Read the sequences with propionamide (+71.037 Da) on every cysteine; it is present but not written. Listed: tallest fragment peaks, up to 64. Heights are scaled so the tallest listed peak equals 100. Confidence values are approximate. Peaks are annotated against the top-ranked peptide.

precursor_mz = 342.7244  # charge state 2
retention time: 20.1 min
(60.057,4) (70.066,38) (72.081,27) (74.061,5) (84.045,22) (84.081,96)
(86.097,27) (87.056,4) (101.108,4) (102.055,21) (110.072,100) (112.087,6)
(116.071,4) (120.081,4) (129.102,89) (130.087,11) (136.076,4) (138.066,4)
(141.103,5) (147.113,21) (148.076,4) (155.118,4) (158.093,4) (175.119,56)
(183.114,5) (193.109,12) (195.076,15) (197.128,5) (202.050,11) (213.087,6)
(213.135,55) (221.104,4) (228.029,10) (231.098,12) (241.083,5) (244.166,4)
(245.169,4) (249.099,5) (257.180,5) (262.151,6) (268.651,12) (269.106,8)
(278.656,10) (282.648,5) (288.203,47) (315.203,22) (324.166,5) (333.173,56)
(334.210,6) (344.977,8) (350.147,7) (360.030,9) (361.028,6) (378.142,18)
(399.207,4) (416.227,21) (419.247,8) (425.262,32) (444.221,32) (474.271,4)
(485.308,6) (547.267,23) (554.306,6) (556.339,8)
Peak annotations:
147.113  y1
315.203  y3
485.308  y5
556.339  y6
129.102  y1-H2O
130.087  y1-NH3
183.114  b2-NH3
101.108  a1
334.210  prec-NH3(2+)
70.066  immonium P
72.081  immonium V
84.081  immonium K-NH3
Peptide: KAAVPAK (very likely)
Precursor mass error: +1.8 ppm
Intensity explained: 31%
Protein: Nucleolar and coiled-body phosphoprotein 1 (NOLC1, Q14978)
Position in protein: 104-110
Order taken from the database: A3-V4, P5-A6

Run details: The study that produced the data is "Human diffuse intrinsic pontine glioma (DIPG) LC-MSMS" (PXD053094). The sample was taken from Homo sapiens. Conditions of this sample: material: anti-Flag immunoprecipitate from whole-cell lysate; extract: Flag affinity pull-down, SDS-PAGE gel bands. Digestion of the proteins employed trypsin. The mass spectrometer used was Q Exactive HF, with HCD as the fragmentation method.